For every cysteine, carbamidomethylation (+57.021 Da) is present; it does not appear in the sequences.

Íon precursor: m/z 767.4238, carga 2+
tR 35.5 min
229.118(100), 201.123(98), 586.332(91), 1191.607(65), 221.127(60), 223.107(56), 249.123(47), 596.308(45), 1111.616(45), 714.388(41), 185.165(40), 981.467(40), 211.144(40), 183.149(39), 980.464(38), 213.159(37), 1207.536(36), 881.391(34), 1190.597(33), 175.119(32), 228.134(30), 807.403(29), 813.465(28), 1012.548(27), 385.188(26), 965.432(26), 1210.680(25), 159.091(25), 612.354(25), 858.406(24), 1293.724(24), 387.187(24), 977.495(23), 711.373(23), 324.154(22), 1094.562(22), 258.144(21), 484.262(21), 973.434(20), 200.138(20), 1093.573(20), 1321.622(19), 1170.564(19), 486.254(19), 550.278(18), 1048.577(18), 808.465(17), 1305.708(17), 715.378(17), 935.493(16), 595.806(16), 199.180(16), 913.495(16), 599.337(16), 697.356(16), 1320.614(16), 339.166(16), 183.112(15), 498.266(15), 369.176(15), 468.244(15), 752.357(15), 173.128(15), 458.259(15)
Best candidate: VETGVLKPGMVVTFG (0.99)
Modified residues: none; Molecular formula: C70H116N16O20S; Mass error: +3.8 ppm; Intensity explained: 34%; Cleavages seen: 9 of 14; Neutral mass: 1532.833 Da; Termini: one end was not made by the enzyme; Order not fixed by the main ion series: V1-E2, T3-G4, P8-M10, F14-G15
What each peak is:
201.123  a2
223.107  y2
229.118  b2
258.144  int TGV
324.154  y3
369.176  b4-H2O
385.188  int PGMV
387.187  b4
458.259  a5
468.244  b5-H2O
486.254  b5
498.266  b10-NH3²⁺
599.337  b6
807.403  y8
935.493  y9
1012.548  b10
1048.577  y10
1111.616  b11
1210.680  b12
1293.724  b13-H2O
1305.708  y13

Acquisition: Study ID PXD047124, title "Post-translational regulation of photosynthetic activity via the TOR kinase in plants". Organism(s): Nicotiana benthamiana. Experimental condition: material: leaf; treatment: vehicle (DMSO). The proteins had been digested by trypsin. Setup: Q Exactive, HCD.